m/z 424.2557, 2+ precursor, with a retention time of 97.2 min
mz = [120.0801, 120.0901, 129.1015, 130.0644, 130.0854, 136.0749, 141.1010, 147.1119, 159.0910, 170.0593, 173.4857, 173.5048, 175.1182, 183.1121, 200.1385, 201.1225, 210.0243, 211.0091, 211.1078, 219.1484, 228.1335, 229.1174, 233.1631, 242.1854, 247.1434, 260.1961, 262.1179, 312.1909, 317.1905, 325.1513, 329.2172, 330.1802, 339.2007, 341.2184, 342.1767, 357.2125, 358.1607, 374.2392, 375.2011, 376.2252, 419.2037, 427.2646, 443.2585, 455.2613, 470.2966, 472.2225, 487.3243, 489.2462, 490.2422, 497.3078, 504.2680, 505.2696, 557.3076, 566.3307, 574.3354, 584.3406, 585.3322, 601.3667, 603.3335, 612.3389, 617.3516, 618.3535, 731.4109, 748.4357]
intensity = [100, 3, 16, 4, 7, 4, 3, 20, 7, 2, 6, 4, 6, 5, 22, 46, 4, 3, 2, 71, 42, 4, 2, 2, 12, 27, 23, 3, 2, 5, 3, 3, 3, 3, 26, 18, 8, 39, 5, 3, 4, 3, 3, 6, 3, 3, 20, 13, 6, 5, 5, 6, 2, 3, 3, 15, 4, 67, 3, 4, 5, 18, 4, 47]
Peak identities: y1 +K 147.1119; y2 +L 260.1961; y3 +N 374.2392; y4 +I 487.3243; y5 +N 601.3667; y6 +F 748.4357; b2 +VF 247.1434; y1-H2O 129.1015; y1-NH3 130.0854; y2-H2O 242.1854; y3-NH3 357.2125; y4-NH3 470.2966; y5-NH3 584.3406; y6-NH3 731.4109; a2 219.1484; internal-NI-CO 200.1385; internal-NI 228.1335; internal-FN 262.1179; internal-INL 341.2184; internal-NIN 342.1767; internal-FNI 375.2011; internal-NINL 455.2613; internal-FNIN 489.2462; imm(F) 120.0801
First choice: VFNINLK
Posterior probability: 0.99
Elemental formula: C40H66N10O10
Monoisotopic mass: 846.4963 Da
Mass error: +0.6 ppm
Bond coverage: 6 of 6
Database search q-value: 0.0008

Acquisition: The biological material was derived from Mus musculus. The protein sample was treated with trypsin for digestion. The peptide ions were fragmented by HCD; the mass spectrometer was Orbitrap Fusion Lumos.